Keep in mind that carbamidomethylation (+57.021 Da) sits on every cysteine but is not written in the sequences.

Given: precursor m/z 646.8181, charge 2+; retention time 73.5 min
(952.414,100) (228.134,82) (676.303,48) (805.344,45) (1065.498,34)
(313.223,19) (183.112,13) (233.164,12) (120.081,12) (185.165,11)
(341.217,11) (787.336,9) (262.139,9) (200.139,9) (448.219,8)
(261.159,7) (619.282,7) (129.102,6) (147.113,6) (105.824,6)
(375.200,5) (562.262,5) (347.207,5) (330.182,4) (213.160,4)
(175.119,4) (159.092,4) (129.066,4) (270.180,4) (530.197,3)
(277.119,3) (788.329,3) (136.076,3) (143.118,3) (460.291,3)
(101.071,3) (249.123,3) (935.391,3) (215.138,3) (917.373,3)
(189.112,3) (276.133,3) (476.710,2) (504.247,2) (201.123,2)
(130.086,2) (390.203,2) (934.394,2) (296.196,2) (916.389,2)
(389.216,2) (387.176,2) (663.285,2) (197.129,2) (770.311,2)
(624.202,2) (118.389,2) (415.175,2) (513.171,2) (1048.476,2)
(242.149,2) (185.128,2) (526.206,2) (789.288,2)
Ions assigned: y1 +K (147.113) | y2 +D (262.139) | y3 +W (448.219) | y4 +N (562.262) | y5 +G (619.282) | y6 +G (676.303) | y7 +E (805.344) | y8 +F (952.414) | y8(2+) (476.710) | y9 +I (1065.498) | b2 +AG (129.066) | b3 +V (228.134) | b4 +I (341.217) | y1-18 (129.102) | y1-17 (130.086) | y7-18 (787.336) | y8-17 (935.391) | y9-17 (1048.476) | a2 (101.071) | a3 (200.139) | a4 (313.223) | internal VI-28 (185.165) | internal VI (213.160) | internal IF-28 (233.164) | internal FE-28 (249.123) | internal IF (261.159) | internal GVI (270.180) | internal FE (277.119) | internal IFE (390.203) | immonium F (120.081) | immonium W (159.092)
Match: AGVIFEGGNWDK, probability 0.99
Formula: C59H85N15O18
Error: +1.5 ppm
Intensity explained: 83%
Bonds covered: 10 of 11
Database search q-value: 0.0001
Observed mass: 1291.622 Da
Residues whose order the peaks leave open: A1-G2

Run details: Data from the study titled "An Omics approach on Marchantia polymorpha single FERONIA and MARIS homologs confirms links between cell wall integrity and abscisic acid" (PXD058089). The sample material stems from Marchantia polymorpha. The sample: run type: fraction series; material: thallus with rhizoids; pooled conditions: Tak-1, Tak-2, Mpfer-1, Mpmri-1; extract: strong cation exchange fractionation; fraction: SCX fraction 6. Protease: trypsin. The instrument was Q Exactive Plus, and the fragmentation method was HCD.